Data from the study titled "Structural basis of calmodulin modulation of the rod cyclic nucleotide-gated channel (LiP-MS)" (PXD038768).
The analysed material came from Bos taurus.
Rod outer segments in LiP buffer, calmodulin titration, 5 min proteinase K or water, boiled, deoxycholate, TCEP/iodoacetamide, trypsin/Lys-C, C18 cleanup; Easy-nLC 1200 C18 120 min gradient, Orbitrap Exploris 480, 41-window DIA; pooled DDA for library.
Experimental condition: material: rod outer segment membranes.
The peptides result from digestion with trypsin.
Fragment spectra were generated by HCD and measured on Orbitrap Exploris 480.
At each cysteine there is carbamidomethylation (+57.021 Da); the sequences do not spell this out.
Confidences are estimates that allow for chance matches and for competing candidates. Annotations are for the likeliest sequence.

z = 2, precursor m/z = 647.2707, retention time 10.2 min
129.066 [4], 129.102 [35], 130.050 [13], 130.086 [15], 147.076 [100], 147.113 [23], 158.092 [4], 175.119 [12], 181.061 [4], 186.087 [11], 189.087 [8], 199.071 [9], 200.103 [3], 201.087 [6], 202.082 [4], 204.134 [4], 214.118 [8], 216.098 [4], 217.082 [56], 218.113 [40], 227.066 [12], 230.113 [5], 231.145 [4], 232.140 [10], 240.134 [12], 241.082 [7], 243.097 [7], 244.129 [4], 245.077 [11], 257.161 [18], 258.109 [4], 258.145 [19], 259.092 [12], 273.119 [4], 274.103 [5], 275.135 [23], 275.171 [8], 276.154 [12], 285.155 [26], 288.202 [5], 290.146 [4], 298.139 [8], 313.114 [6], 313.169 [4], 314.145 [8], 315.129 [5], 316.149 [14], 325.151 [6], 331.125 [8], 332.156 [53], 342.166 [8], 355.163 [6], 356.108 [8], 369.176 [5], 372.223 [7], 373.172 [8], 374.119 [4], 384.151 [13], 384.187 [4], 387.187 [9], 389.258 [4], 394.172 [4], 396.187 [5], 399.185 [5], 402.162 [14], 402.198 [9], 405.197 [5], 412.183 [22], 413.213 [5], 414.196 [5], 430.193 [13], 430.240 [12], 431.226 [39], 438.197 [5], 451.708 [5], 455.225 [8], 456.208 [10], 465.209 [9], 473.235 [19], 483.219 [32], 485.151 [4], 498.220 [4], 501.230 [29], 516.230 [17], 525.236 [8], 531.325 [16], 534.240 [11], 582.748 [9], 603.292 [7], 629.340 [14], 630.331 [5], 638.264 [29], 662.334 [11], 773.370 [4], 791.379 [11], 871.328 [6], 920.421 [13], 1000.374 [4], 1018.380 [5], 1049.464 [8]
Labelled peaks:
147.113: y(1)
276.154: y(2)
405.197: y(3)
534.240: y(4)
662.334: y(5)
791.379: y(6)
920.421: y(7)
1049.464: y(8)
525.236: y(8)++
582.748: y(9)++
245.077: b(2)
374.119: b(3)
1018.380: b(8)
129.102: y(1)-H2O
130.086: y(1)-NH3
258.145: y(2)-H2O
387.187: y(3)-H2O
516.230: y(4)-H2O
773.370: y(6)-H2O
451.708: y(7)-H2O++
227.066: b(2)-H2O
356.108: b(3)-H2O
485.151: b(4)-H2O
871.328: b(7)-H2O
1000.374: b(8)-H2O
217.082: a(2)
638.264: p-H2O++
Possible identities:
1) EDEEEKEEEK	0.99
Molecular formula: C51H80N12O27
Theoretical neutral mass: 1292.5256 Da
From protein: Calnexin (CANX, A7Z066)
Protein positions: 527-536
Species: Bos taurus
Order not shown by the fragments: none